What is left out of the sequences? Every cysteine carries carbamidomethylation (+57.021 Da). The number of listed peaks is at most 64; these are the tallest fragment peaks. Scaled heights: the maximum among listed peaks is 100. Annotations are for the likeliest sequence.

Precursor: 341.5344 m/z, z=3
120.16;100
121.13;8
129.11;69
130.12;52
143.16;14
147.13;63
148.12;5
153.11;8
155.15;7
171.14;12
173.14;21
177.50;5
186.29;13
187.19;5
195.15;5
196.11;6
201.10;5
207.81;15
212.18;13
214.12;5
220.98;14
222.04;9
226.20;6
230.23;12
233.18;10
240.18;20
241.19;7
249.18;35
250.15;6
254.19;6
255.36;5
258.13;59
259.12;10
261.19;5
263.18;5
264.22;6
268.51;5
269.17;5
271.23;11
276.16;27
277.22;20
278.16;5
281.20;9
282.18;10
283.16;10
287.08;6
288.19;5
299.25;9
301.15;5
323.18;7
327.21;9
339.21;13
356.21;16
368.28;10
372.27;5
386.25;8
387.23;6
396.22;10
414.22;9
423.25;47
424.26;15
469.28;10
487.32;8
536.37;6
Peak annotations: 147.13 is y1 +K, 276.16 is y2 +E, 423.25 is y3 +F, 536.37 is y4 +L, 230.23 is b2 +TK, 287.08 is b3 +G, 487.32 is b5 +LS, 129.11 is y1-H2O, 212.18 is b2-H2O or y3 2+, 120.16 is imm. F, 424.26 is y3 isotope
Assignment: TKGLSLFEK (99%)
Modified residues: none
Elemental formula: C47H79N11O14
Calculated monoisotopic mass: 1021.5808 Da
Matched intensity: 38%
Bond coverage: 6 of 8
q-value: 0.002
Precursor neutral mass: 1021.581 Da
Residues the ladder does not order: T1-K2, L4-S5

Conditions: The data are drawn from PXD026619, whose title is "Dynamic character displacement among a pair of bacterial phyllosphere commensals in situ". Species listed for the study: Rhizobium sp. Leaf68 and Sphingomonas sp. Leaf257. Digestion was done with trypsin. The peptide ions were fragmented by HCD; the mass spectrometer was Orbitrap Fusion. Fragment m/z values are accurate only to about 0.5.